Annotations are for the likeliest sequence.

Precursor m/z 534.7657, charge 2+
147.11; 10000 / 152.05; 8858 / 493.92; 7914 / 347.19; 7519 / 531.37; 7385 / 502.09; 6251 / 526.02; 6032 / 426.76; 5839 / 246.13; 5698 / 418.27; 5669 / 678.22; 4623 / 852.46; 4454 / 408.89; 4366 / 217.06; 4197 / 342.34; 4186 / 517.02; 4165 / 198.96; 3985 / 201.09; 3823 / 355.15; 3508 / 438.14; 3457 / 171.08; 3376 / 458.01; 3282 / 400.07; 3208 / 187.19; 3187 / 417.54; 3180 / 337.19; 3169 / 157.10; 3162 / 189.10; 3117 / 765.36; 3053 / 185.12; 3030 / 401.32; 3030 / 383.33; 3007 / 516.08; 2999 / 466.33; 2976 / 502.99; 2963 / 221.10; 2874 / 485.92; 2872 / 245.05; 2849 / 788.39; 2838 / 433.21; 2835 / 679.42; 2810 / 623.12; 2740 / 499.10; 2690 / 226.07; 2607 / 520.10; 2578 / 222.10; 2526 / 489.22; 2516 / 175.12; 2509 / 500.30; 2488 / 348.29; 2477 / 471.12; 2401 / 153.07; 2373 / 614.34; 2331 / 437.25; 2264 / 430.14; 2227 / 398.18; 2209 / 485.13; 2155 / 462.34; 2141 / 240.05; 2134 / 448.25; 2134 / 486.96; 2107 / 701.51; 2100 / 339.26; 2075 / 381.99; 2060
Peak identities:
  147.11 y1 +K
  246.13 y2 +V
  347.19 y3 +T
  418.27 y4 +A
  531.37 y5 +L
  765.36 y7 +SM[Oxidation]
  383.33 y7^2+
  852.46 y8 +S
  426.76 y8^2+
  217.06 b2 +ES
  520.10 b5-H2O
  189.10 a2
  526.02 prec-H2O^2+
Peptide call: ESSSM[Oxidation]LATVK (very high, 99%)
PTMs: oxidation on M5 | Molecular formula: C43H77N11O18S | Monoisotopic mass: 1067.5169 Da | Precursor mass error: -0.0 ppm | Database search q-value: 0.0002 | Species: Homo sapiens | Order taken from the database: E1-S2, S4-M5

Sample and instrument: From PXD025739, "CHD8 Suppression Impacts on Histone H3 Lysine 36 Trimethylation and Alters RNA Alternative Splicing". The sample was obtained from Homo sapiens. Experimental condition: strain: iPSC-derived neural progenitor line GM8330-8; material: nuclear fraction; treatment: CHD8 immunoprecipitation (antibody NB100-60417, N-terminal); extract: co-immunoprecipitate, in-gel trypsin digest. The digestion used trypsin. Fragmentation by HCD; spectra measured on Orbitrap Fusion. Fragments were measured at unit resolution, so match them within 0.5 m/z.